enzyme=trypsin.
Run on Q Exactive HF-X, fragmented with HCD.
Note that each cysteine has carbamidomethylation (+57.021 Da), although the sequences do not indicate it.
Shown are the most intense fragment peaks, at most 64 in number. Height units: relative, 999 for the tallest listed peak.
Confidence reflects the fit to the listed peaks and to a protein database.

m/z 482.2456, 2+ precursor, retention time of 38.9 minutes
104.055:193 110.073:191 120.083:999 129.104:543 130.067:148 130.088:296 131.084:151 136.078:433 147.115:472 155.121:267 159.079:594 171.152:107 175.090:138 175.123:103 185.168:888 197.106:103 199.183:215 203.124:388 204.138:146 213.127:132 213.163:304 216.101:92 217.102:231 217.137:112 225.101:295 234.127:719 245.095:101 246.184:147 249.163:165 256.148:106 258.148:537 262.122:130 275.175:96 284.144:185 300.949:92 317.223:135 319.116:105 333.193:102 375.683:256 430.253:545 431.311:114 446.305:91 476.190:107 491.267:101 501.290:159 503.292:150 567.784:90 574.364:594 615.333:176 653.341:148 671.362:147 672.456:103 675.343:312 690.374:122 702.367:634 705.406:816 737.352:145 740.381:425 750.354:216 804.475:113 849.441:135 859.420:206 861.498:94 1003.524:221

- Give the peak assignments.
  147.115 is y1, 333.193 is y2, 430.253 is y3, 501.290 is y4, 615.333 is y5, 702.367 is y6, 849.441 is y7, 262.122 is b2, 129.104 is y1-H2O, 130.088 is y1-NH3, 245.095 is b2-NH3, 234.127 is a2, 120.083 is imm. F

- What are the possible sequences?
  1) NFSNAPWK (confidence 0.99)

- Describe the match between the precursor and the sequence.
  Error in ppm: +16.2 (calculated m/z 482.2378).

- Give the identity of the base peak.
  m/z 120.083 is due to imm. F, that is, the immonium ion of phenylalanine.

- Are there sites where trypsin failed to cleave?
  None.